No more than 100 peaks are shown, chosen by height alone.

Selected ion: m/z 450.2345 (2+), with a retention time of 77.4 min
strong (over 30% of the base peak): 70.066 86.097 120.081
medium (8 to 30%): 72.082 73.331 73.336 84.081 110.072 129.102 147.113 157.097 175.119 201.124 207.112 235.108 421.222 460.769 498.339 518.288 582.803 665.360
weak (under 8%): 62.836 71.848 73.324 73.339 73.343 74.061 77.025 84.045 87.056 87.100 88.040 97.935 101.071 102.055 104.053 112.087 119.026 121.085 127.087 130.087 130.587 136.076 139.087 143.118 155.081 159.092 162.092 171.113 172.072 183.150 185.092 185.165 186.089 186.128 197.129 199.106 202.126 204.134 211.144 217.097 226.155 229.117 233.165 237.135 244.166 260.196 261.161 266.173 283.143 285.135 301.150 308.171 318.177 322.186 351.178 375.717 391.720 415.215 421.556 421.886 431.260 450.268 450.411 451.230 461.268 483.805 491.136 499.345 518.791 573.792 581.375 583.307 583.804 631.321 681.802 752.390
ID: FSFSINGK - 0.99
Modified residues: none
Chemical formula: C42H62N10O12
Calculated mass: 898.4549 Da
Mass error: -0.5 ppm
Intensity explained: 43%
Protein: Beta-hexosaminidase (NEMVEDRAFT_v1g237718, A7RET7)
Location: 71-78
Measured neutral mass: 898.454 Da
Stretches of unproven order: none
Identified fragments:
m/z 147.11: y(1)+ +K
m/z 204.13: y(2)+ +G
m/z 318.18: y(3)+ +N
m/z 431.26: y(4)+ +I
m/z 518.29: y(5)+ +S
m/z 665.36: y(6)+ +F
m/z 752.39: y(7)+ +S
m/z 235.11: b(2)+ +FS
m/z 129.10: y(1)-H2O+
m/z 130.09: y(1)-NH3+
m/z 301.15: y(3)-NH3+
m/z 217.10: b(2)-H2O+
m/z 207.11: a(2)+
m/z 84.08: K-NH3 immonium
m/z 86.10: L/I immonium
m/z 87.06: N immonium
m/z 120.08: F immonium
m/z 87.10: L/I immonium isotope
m/z 121.09: F immonium isotope

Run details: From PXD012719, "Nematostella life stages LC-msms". The biological source of the sample is Nematostella vectensis. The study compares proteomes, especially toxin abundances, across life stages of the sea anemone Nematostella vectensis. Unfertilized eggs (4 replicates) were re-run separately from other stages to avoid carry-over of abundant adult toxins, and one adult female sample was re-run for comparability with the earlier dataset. Protease: trypsin. MS2 spectra: HCD, acquired on Q Exactive.